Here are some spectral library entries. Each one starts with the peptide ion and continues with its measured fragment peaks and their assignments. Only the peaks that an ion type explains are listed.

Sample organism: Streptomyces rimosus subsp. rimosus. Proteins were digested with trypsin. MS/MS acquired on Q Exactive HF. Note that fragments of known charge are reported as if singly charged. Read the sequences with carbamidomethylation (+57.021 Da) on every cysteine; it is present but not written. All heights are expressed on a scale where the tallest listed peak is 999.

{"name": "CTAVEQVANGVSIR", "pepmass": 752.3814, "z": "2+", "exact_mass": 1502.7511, "mz": [133.043,143.118,171.113,175.120,234.092,244.075,262.086,315.112,333.124,432.191,645.374,716.407,815.480,943.543,1072.576,1171.651,1242.671], "intensity": [136,135,144,395,139,170,294,441,710,164,236,508,297,353,999,241,241], "assignment": ["a1","int. AV-CO","int. AV","y1","a2","b2-H2O","b2","b3-H2O","b3","b4","y6","y7","y8","y9","y10","y11","y12"]}
Probability correct: 99%

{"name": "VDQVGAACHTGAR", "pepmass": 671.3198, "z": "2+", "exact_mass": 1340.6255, "mz": [101.072,129.066,175.120,187.108,200.140,215.103,228.135,244.094,303.178,315.168,325.153,343.162,386.681,400.186,404.227,414.236,442.233,541.286,555.270,701.316,772.354,843.390,882.406,883.384,900.413,999.482,1110.517,1127.542,1224.558,1242.568], "intensity": [278,14,41,33,48,94,30,130,40,28,21,378,17,16,71,13,20,88,72,135,180,154,16,29,999,318,191,34,21,65], "assignment": ["imm. Q","int. GA","y1","a2","int. QV-CO","b2","int. QV","int. DQ","y3","a3","b3-H2O","b3","y7^2","int. DQVG","y4","a4","b4","y5","y11-H2O^2","y6","y7","y8","y9-H2O","y9-NH3","y9","y10","y11-NH3","y11","y12-H2O","y12"]}
Probability correct: 99%

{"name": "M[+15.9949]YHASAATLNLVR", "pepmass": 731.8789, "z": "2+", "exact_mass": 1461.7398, "mz": [110.072,136.076,175.119,181.109,209.104,283.111,384.166,448.165,699.880,786.483,857.526,944.554,1015.591,1134.634,1152.649], "intensity": [683,97,455,95,322,160,201,301,115,227,201,948,999,119,926], "assignment": ["imm. H","imm. Y","y1","int. HA-CO","int. HA","a2","b3-CH4SO","b3","prec-CH4SO^2","y7","y8","y9","y10","y11-H2O","y11"]}
Probability correct: 99%